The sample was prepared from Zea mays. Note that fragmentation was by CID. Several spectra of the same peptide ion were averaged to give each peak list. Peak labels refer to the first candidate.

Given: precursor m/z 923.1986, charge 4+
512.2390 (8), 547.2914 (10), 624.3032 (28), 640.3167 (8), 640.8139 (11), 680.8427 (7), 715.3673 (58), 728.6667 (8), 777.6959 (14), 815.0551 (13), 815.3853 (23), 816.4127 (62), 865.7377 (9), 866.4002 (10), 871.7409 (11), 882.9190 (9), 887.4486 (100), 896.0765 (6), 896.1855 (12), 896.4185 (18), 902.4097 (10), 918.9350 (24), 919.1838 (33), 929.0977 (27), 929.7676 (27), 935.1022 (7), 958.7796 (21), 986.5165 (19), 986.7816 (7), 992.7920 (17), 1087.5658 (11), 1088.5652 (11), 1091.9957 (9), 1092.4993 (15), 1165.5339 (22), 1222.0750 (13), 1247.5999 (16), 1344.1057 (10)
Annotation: y6+ 715.3673, y7+ +T 816.4127, y8+ +A 887.4486, y9+ +V 986.5165, y10+ +T 1087.5658, y11+ +C[+57.0215] 1247.5999, y11++ 624.3032, y12++ +I 680.8427, b11++ 547.2914, b13++ +N[+0.9840]A 640.3167, b22++ 1091.9957, b23++ +F 1165.5339, b24++ +I 1222.0750, b24+++ 815.0551, b27+++ +C[+57.0215]TV 935.1022, b28+++ +A 958.7796, y15-H2O++ 882.9190, b19-NH3++ 902.4097, b26-NH3++ 1344.1057, prec-NH3++++ 918.9350, int PWLD 512.2390, b13++ isotope 640.8139, b24+++ isotope 815.3853, prec-NH3++++ isotope 919.1838, y10+ isotope 1088.5652, b22++ isotope 1092.4993
Match: KHTAPGVLSMAN[+0.9840]AGPNTN[+0.9840]GSQFFIC[+57.0215]TVATPWLDGK
Conf.: 0.55
Runners-up: KHTAPGVLSMANAGPN[+0.9840]TN[+0.9840]GSQFFIC[+57.0215]TVATPWLDGK (0.15); KHTAPGVLSMAN[+0.9840]AGPN[+0.9840]TNGSQFFIC[+57.0215]TVATPWLDGK (0.10); KHTAPGVLSMANAGPNTN[+0.9840]GSQ[+0.9840]FFIC[+57.0215]TVATPWLDGK (0.05); something else (0.15)
Same sequence; the site is what is uncertain.